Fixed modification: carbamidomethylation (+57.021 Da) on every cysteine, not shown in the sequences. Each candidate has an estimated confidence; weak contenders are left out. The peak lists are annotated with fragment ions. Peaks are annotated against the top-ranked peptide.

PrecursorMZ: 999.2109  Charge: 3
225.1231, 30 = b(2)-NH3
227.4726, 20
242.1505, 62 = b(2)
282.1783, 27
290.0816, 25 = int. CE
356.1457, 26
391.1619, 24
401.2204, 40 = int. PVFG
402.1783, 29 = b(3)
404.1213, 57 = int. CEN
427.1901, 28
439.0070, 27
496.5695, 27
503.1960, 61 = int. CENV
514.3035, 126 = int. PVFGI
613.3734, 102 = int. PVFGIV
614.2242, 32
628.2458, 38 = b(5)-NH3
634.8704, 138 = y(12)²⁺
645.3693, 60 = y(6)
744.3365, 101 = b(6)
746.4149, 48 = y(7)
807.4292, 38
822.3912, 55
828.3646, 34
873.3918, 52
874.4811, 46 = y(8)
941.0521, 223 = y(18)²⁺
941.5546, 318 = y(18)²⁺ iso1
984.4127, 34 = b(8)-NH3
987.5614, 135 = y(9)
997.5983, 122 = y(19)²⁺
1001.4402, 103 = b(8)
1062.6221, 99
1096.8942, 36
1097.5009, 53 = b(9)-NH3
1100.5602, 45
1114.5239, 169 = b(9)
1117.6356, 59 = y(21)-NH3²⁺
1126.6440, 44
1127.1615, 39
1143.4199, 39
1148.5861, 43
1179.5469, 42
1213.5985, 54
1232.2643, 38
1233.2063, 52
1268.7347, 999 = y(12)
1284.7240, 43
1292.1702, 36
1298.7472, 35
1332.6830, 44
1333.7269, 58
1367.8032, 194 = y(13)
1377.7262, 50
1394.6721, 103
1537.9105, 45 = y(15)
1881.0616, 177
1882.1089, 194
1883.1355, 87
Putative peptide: LQCENVQEIPVFGIVPAIIQTPSRGTK at M+1
Est. probability: 90%
Mods: only the fixed ones
Molecular formula: C133H220N36O40S
Matched intensity: 66%
Organism: Homo sapiens
Precursor neutral mass: 2994.611 Da (M+1 peak)
Order not shown by the fragments: L1-Q2, E4-V6, Q7-E8, P10-F12, G13-I14, P16-I18, P22-K27

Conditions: The biological material was derived from Homo sapiens. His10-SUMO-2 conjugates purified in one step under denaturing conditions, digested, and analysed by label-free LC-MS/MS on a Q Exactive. The proteins underwent trypsin digestion. Fragmentation mode: HCD.